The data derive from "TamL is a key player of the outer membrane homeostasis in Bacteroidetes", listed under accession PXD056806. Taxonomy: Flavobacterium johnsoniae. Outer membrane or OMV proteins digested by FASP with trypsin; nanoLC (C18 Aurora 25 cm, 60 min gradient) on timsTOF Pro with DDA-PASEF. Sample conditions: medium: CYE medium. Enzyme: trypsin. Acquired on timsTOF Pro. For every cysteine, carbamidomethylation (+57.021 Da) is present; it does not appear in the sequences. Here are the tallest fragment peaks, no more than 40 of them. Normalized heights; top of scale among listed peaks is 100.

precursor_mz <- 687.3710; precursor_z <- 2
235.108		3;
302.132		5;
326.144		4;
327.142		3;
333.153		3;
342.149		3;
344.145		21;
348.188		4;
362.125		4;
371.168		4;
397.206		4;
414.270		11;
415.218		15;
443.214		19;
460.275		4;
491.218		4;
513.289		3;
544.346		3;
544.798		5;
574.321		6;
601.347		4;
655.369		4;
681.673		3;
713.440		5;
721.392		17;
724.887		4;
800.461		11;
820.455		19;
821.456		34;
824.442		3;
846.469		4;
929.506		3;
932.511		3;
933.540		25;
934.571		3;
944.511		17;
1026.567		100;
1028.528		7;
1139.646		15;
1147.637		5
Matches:
1. AYIPQ[Deamidated]SLWPAVK - 0.90
Modified residues: deamidation on Q5
Calculated mass: 1372.7391 Da
Mass error: -8.5 ppm
Explained intensity: 37%
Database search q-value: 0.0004
Stretches of unproven order: A1-Y2, L7-W8, P9-K12
Fragment matches: {"414.270": "y4", "713.440": "y6", "800.461": "y7", "929.506": "y8", "1026.567": "y9", "1139.646": "y10", "235.108": "b2", "348.188": "b3"}